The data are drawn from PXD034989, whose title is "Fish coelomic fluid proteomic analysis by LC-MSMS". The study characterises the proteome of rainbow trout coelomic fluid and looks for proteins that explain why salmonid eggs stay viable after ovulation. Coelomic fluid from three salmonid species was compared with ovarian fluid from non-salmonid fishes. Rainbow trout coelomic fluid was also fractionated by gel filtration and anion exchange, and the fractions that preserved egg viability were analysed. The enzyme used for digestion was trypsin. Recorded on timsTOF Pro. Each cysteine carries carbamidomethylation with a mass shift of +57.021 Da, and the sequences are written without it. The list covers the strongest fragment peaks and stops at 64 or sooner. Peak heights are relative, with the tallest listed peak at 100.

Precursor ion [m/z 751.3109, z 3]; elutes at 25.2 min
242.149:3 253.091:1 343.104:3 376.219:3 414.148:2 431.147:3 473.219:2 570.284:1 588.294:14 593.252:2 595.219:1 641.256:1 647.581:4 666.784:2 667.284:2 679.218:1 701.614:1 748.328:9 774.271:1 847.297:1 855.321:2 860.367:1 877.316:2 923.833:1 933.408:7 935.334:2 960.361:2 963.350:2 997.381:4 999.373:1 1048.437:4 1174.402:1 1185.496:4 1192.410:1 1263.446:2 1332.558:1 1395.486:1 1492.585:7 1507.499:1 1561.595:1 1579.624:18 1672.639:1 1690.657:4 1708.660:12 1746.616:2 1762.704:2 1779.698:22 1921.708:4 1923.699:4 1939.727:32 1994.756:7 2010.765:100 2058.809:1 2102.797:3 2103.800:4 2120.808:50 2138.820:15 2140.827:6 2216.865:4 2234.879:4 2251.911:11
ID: IQACAESCFHDGQCPDTQK [99%]
Elemental formula: C90H138N28O34S3 | Calculated mass: 2250.9092 Da | Mass error: +0.7 ppm | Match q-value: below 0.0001 | Measured neutral mass: 2250.911 Da | Order not fixed by the main ion series: G12-Q13, P15-D16, T17-K19
Interpreted peaks:
- 376.219: y3
- 588.294: y5
- 748.328: y6
- 933.408: y8
- 1048.437: y9
- 1185.496: y10
- 593.252: y10^2
- 1332.558: y11
- 666.784: y11^2
- 1492.585: y12
- 1579.624: y13
- 1708.660: y14
- 1779.698: y15
- 1939.727: y16
- 2010.765: y17
- 2138.820: y18
- 242.149: b2
- 473.219: b4
- 570.284: y5-H2O
- 1561.595: y13-H2O
- 1690.657: y14-H2O
- 1921.708: y16-H2O
- 997.381: y17-NH3^2
- 2120.808: y18-H2O
- 2251.911: precursor
- 253.091: int. HD
- 667.284: y11^2 M+1